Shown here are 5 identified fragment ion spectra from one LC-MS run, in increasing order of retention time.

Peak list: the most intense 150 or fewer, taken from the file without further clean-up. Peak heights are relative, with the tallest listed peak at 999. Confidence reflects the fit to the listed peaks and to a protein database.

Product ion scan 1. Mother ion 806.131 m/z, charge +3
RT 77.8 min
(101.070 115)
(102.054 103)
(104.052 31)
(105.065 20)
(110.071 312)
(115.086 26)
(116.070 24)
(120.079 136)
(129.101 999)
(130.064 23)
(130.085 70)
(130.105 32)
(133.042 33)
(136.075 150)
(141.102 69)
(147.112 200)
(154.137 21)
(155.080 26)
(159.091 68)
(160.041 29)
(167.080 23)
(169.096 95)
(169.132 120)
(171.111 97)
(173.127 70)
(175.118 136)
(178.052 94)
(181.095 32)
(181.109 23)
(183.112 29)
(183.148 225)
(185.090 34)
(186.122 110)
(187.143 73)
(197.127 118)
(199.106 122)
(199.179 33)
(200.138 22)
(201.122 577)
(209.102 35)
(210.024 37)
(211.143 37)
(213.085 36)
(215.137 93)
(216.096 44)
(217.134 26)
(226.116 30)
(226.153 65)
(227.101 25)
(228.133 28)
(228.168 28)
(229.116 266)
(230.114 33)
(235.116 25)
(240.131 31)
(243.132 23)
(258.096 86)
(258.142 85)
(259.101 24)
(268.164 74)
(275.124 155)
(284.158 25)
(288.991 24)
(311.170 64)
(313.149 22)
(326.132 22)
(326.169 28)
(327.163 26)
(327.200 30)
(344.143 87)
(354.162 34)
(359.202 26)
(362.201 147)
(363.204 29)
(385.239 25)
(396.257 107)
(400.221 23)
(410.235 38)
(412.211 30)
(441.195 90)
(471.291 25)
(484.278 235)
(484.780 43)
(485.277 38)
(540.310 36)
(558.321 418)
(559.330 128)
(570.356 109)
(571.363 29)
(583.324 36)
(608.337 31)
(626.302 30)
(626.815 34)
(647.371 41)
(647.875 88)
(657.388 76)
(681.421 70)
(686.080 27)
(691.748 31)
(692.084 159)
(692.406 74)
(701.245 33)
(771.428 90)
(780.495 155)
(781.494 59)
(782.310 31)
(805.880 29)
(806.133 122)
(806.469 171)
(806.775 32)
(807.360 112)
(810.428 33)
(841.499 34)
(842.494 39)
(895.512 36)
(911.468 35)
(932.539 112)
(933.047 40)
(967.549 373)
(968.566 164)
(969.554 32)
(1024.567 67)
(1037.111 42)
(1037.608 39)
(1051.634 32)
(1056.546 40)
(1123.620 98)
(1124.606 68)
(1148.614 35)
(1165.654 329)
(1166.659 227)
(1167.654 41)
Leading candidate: DLDPIGKATLVKPTPVNVPVSQK
Match probability: 99%
Calculated monoisotopic mass: 2415.3737 Da
Fragment ions:
- y1, 147.112
- y3, 362.201
- y5, 558.321
- y6, 657.388
- y7, 771.428
- y9, 967.549
- y9(2+), 484.278
- y11, 1165.654
- y11(2+), 583.324
- y12(2+), 647.371
- y20(2+), 1037.111
- y20(3+), 691.748
- b2, 229.116
- b3, 344.143
- b4, 441.195
- b8, 810.428
- b9, 911.468
- b10, 1024.567
- b11, 1123.620
- y1-18, 129.101
- y1-17, 130.085
- y2-17, 258.142
- y5-18, 540.310
- y11-17, 1148.614
- b3-18, 326.132
- b19-18(2+), 969.554
- a2, 201.122
- internal PIG, 268.164
- internal PVS, 284.158
- internal PVN, 311.170
- internal LDP, 326.169
- internal KPT, 327.200
- internal ATLV, 385.239
- internal PIGK, 396.257
- internal PVNV, 410.235
- internal PTPVNV, 608.337
- imm Q, 101.070
- y1-18 13C, 130.105
- y3 13C, 363.204
- y9(2+) 13C, 484.780
- y9(2+) 13C2, 485.277
- y20(2+) 13C, 1037.608
- y11 13C, 1166.659
- y11 13C2, 1167.654

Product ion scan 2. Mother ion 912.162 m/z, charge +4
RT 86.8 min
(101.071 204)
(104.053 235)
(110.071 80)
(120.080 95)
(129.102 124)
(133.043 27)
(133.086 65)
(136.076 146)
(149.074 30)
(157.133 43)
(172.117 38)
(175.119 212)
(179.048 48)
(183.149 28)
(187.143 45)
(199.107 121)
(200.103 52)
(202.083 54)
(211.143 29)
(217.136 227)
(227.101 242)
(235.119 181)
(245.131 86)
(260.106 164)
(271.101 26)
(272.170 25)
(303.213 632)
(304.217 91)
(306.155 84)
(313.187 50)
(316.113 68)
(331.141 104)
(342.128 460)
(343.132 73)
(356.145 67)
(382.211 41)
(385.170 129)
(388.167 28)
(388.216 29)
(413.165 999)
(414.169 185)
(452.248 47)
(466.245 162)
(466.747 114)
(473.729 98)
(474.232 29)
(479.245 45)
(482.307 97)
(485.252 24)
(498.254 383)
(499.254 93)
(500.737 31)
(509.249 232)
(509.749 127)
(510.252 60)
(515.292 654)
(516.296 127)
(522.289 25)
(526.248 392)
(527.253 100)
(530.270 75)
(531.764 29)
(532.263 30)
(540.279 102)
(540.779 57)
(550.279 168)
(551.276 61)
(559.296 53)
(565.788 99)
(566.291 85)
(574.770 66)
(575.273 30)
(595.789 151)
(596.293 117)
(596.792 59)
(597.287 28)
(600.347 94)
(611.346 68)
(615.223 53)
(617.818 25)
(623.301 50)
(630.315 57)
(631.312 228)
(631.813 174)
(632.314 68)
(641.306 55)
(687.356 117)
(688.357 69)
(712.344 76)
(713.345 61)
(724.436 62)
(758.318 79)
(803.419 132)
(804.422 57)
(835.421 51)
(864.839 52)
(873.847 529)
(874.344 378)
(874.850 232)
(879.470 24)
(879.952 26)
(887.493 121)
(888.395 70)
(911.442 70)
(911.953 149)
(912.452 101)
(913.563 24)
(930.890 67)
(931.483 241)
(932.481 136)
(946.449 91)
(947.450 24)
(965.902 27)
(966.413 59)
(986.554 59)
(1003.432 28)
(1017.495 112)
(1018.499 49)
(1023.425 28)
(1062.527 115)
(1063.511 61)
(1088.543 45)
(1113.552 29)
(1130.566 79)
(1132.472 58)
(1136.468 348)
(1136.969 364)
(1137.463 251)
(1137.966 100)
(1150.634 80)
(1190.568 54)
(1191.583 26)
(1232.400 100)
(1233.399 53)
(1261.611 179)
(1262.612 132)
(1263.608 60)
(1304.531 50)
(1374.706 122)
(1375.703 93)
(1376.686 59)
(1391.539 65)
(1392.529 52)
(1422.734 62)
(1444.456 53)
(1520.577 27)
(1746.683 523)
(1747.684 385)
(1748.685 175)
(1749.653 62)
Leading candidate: MLPHAPGVQMQAIPEDAIPEESGDEDEEDPDKR
Match probability: 99%
Calculated monoisotopic mass: 3644.6247 Da
Fragment ions:
- y1, 175.119
- y2, 303.213
- y4, 515.292
- y5, 630.315
- y7, 888.395
- y8, 1003.432
- y9, 1132.472
- y11, 1304.531
- y12, 1391.539
- y13, 1520.577
- y15, 1746.683
- y15(2+), 873.847
- y17(2+), 965.902
- y18(2+), 1023.425
- y20(2+), 1136.468
- b2, 245.131
- b4, 479.245
- b5, 550.279
- b8, 803.419
- b9, 931.483
- b9(2+), 466.245
- b10, 1062.527
- b10(2+), 531.764
- b11, 1190.568
- b11(2+), 595.789
- b12, 1261.611
- b12(2+), 631.312
- b13, 1374.706
- b20(2+), 1063.511
- y15-18(2+), 864.839
- b5-18, 532.263
- a2, 217.136
- internal LP-28, 183.149
- internal PE-28, 199.107
- internal QA, 200.103
- internal LP, 211.143
- internal PE, 227.101
- internal PH, 235.119
- internal QM, 260.106
- internal PHA, 306.155
- internal QAI, 313.187
- internal EDA, 316.113
- internal MQA, 331.141
- internal PED, 342.128
- internal PEE, 356.145
- internal QMQ, 388.167
- internal PEDA, 413.165
- internal PEDAI, 526.248
- internal PHAPGV, 559.296
- internal PEESGD, 615.223
- internal PEDAIP, 623.301
- internal PGVQMQ, 641.306
- imm Q, 101.071
- imm M, 104.053
- imm H, 110.071
- y2 13C, 304.217
- internal PED 13C, 343.132
- internal PEDA 13C, 414.169
- b9(2+) 13C, 466.747
- y4 13C, 516.296
- internal PEDAI 13C, 527.253
- b11(2+) 13C, 596.293
- b11(2+) 13C2, 596.792
- b12(2+) 13C, 631.813
- b12(2+) 13C2, 632.314
- b8 13C, 804.422
- y15(2+) 13C, 874.344
- y15(2+) 13C2, 874.850
- b9 13C, 932.481
- y20(2+) 13C, 1136.969
- y20(2+) 13C2, 1137.463
- y20(2+) 13C3, 1137.966
- b12 13C, 1262.612
- b12 13C2, 1263.608
- b13 13C, 1375.703
- y15 13C, 1747.684
- y15 13C2, 1748.685

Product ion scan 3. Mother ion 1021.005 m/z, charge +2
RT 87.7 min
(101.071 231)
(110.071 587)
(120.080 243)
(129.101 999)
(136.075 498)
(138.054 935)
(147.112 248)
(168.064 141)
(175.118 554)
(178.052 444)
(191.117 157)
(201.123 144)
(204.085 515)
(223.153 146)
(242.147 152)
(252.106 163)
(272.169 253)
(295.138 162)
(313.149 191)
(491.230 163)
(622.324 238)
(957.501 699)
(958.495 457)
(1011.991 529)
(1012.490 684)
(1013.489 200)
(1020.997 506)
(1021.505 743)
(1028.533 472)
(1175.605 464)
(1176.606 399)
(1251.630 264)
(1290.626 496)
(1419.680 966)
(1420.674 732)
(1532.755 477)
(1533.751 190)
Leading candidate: EKNHIEDFAPEVAWVTR
Match probability: 90%
Calculated monoisotopic mass: 2040.0065 Da
Fragment ions:
- y1, 175.118
- y8, 957.501
- y9, 1028.533
- y10, 1175.605
- y11, 1290.626
- y12, 1419.680
- y13, 1532.755
- b5, 622.324
- b4-18, 491.230
- precursor-18(2+), 1011.991
- precursor(2+), 1020.997
- internal VT, 201.123
- internal NH, 252.106
- imm H, 110.071
- imm F, 120.080
- precursor-18(2+) 13C, 1012.490
- precursor(2+) 13C, 1021.505
- y10 13C, 1176.606
- y12 13C, 1420.674
- y13 13C, 1533.751

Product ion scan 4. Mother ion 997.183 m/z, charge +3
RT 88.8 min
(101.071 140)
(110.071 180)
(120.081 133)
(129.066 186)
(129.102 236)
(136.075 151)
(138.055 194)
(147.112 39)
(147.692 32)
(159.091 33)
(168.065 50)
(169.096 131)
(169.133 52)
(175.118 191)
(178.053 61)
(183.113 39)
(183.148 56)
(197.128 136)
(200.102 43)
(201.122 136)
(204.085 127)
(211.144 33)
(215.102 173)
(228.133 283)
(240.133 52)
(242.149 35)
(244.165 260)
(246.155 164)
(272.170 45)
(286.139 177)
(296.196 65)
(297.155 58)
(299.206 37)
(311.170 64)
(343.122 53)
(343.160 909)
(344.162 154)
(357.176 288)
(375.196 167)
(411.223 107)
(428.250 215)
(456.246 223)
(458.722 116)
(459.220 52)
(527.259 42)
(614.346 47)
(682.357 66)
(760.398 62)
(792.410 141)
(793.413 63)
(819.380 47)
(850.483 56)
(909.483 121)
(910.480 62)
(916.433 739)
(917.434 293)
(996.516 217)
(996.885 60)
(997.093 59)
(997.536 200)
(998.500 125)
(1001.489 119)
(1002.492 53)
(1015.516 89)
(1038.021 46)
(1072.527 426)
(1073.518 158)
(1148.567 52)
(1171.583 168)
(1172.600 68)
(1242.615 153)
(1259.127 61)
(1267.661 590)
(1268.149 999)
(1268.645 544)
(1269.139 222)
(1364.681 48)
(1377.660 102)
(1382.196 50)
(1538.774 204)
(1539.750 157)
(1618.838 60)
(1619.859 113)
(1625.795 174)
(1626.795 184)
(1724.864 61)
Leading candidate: GAVDIPAAASFKHVSPAGAAVGVPLSEDEAR
Match probability: 99%
Calculated monoisotopic mass: 2988.5305 Da
Fragment ions:
- y1, 175.118
- y2, 246.155
- y3, 375.196
- y7, 819.380
- y8, 916.433
- y8(2+), 458.722
- y9, 1015.516
- y10, 1072.527
- y11, 1171.583
- y12, 1242.615
- y16, 1538.774
- y17, 1625.795
- y18, 1724.864
- y26(2+), 1267.661
- b2, 129.066
- b3, 228.133
- b4, 343.160
- b5, 456.246
- b17, 1619.859
- y26-17(2+), 1259.127
- a2, 101.071
- a5, 428.250
- internal PA, 169.096
- internal VP-28, 169.133
- internal LS-18, 183.113
- internal IP-28, 183.148
- internal VP, 197.128
- internal AGA, 200.102
- internal LS, 201.122
- internal IP, 211.144
- internal VD, 215.102
- internal PAA, 240.133
- internal AAV, 242.149
- internal AVD, 286.139
- internal PAGA, 297.155
- internal PAAA, 311.170
- imm H, 110.071
- imm F, 120.081
- b4 13C, 344.162
- y8(2+) 13C, 459.220
- y8 13C, 917.434
- y17 13C, 1626.795

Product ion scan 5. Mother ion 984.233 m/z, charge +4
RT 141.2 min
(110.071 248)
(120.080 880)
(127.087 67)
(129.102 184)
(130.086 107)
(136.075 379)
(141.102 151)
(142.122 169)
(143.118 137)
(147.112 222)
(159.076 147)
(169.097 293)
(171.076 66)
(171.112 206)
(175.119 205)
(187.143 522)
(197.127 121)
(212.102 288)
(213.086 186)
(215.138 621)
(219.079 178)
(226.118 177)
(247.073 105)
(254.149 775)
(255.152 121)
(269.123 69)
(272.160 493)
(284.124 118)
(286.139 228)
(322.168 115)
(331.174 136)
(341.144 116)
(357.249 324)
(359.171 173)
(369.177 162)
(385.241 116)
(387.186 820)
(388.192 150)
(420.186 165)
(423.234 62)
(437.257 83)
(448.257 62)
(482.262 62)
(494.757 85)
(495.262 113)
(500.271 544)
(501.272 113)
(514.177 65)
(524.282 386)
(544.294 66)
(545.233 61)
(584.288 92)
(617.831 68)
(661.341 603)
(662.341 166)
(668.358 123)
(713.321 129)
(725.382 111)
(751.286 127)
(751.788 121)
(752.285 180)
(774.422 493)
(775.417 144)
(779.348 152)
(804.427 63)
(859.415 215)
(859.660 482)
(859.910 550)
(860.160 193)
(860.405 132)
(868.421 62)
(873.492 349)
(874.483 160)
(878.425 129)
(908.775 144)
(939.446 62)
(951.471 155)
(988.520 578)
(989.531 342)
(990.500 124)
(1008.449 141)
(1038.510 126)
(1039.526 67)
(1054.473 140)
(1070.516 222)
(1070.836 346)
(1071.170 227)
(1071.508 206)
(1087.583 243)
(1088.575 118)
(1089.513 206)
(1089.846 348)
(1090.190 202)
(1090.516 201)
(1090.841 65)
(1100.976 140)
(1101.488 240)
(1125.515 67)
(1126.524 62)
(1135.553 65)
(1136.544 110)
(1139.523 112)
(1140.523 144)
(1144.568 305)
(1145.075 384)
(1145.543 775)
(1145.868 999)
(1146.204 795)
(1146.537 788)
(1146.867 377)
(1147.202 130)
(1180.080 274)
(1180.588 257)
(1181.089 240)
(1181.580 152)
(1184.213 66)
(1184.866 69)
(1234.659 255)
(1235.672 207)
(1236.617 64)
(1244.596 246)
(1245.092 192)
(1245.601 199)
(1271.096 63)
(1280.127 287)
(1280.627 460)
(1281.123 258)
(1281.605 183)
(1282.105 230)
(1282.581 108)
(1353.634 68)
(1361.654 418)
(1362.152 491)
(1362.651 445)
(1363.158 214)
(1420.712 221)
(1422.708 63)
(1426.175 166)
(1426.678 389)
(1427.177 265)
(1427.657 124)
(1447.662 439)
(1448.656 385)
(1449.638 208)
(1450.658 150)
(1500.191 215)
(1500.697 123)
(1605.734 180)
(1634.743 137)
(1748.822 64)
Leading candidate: ITGLDPAGPNFEYAEAPSRLSPDDADFVDVLHTFTR
Match probability: 99%
Calculated monoisotopic mass: 3932.8857 Da
Fragment ions:
- y1, 175.119
- y3, 423.234
- y4, 524.282
- y5, 661.341
- y5(2+), 331.174
- y6, 774.422
- y7, 873.492
- y8, 988.520
- y8(2+), 494.757
- y9, 1087.583
- y9(2+), 544.294
- y10, 1234.659
- y10(2+), 617.831
- y12, 1420.712
- y20(2+), 1144.568
- y21(2+), 1180.080
- y22(2+), 1244.596
- y23(2+), 1280.127
- y24(2+), 1361.654
- y25(2+), 1426.175
- y28(3+), 1070.516
- y29(3+), 1089.513
- y31(3+), 1145.543
- b2, 215.138
- b3, 272.160
- b4, 385.241
- b5, 500.271
- b7, 668.358
- b8, 725.382
- y5-18(2+), 322.168
- y20-18(2+), 1135.553
- b2-18, 197.127
- b3-18, 254.149
- b5-18, 482.262
- b9-18, 804.427
- a2, 187.143
- a4, 357.249
- internal PA-28, 141.102
- internal GL-28, 143.118
- internal TG, 159.076
- internal PA, 169.097
- internal GL, 171.112
- internal PN, 212.102
- internal DP, 213.086
- internal PAG, 226.118
- internal GPN, 269.123
- internal DPA, 284.124
- internal GLD, 286.139
- internal DPAG, 341.144
- internal PNF, 359.171
- internal AEAP, 369.177
- internal TGLD, 387.186
- internal PDDAD, 514.177
- imm H, 110.071
- imm F, 120.080
- imm Y, 136.075
- b3-18 13C, 255.152
- internal TGLD 13C, 388.192
- b5 13C, 501.272
- y5 13C, 662.341
- y8 13C, 989.531
- y29(3+) 13C, 1089.846
- y29(3+) 13C2, 1090.190
- y29(3+) 13C3, 1090.516
- y20(2+) 13C, 1145.075
- y31(3+) 13C, 1145.868
- y31(3+) 13C2, 1146.204
- y31(3+) 13C3, 1146.537
- y21(2+) 13C, 1180.588
- y21(2+) 13C2, 1181.089
- y10 13C, 1235.672
- y22(2+) 13C, 1245.092
- y22(2+) 13C2, 1245.601
- y23(2+) 13C, 1280.627
- y23(2+) 13C2, 1281.123
- y24(2+) 13C, 1362.152
- y24(2+) 13C2, 1362.651
- y24(2+) 13C3, 1363.158
- y25(2+) 13C, 1426.678
- y25(2+) 13C2, 1427.177

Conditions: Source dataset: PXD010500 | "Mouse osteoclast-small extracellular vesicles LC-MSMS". Source organism: Mus musculus. Proteomic profiling of small extracellular vesicles secreted by maturing osteoclasts differentiated from the mouse RAW264.7 cell line with RANKL and M-CSF. A single run of the vesicle fraction was analyzed to catalogue vesicle proteins. Recorded for this sample: strain: RAW264.7; material: small extracellular vesicles from maturing osteoclasts; treatment: RANKL 100 ng/mL and M-CSF 10 ng/mL; medium: alpha-MEM with 10% FBS; extract: 100,000 g pellet, tryptic digest. Digestion protease: trypsin. Instrument | Q Exactive.